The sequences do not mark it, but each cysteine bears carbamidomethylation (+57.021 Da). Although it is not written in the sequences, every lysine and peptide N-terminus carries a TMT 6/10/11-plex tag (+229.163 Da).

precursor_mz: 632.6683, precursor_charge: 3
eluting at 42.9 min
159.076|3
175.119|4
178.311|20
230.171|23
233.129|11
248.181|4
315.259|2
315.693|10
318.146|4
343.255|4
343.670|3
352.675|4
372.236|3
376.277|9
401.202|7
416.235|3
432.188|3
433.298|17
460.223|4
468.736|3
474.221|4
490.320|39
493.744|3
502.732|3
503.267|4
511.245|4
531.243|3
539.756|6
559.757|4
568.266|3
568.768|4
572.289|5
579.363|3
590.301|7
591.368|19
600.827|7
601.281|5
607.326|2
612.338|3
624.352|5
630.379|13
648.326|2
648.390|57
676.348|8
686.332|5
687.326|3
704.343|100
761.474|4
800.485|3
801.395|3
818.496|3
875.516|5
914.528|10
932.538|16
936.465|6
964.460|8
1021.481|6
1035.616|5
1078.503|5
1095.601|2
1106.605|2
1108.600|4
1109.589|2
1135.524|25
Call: GESSNPYGGGLGTGGK, very strong
Modifications: only the fixed ones
Chemical formula: C75[13C]8H132N20[15N]2O28
Intensity explained: 75%
Backbone bonds with an ion: 14 of 15
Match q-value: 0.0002
Observed mass: 1894.983 Da
Peaks accounted for: int(GT) at 159.08, cleaved tag at 230.17, y5-H2O^2 at 315.69, int(PYG) at 318.15, y6-H2O^2 at 372.24, y1 at 376.28, b2 at 416.24, int(NPYG) at 432.19, y2 at 433.30, y3 at 490.32, b3 at 503.27, b4-H2O at 572.29, b4 at 590.30, y4 at 591.37, y5-H2O at 630.38, y5 at 648.39, a5 at 676.35, b5-H2O at 686.33, b5 at 704.34, y6 at 761.47, y7-H2O at 800.49, b6 at 801.40, y7 at 818.50, y8 at 875.52, y9-H2O at 914.53, y9 at 932.54, a7 at 936.47, b7 at 964.46, b8 at 1021.48, b9 at 1078.50, y10 at 1095.60, b10 at 1135.52

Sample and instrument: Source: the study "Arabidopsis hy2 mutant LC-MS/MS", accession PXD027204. The biological source of the sample is Arabidopsis thaliana. Conditions of this sample: strain: Col-4; material: seedlings; genotype: wild type; medium: half-strength Murashige and Skoog, 1% sucrose, agar; fraction: 5. The protease used was trypsin. Spectra were acquired by HCD fragmentation; the instrument was Orbitrap Fusion Lumos.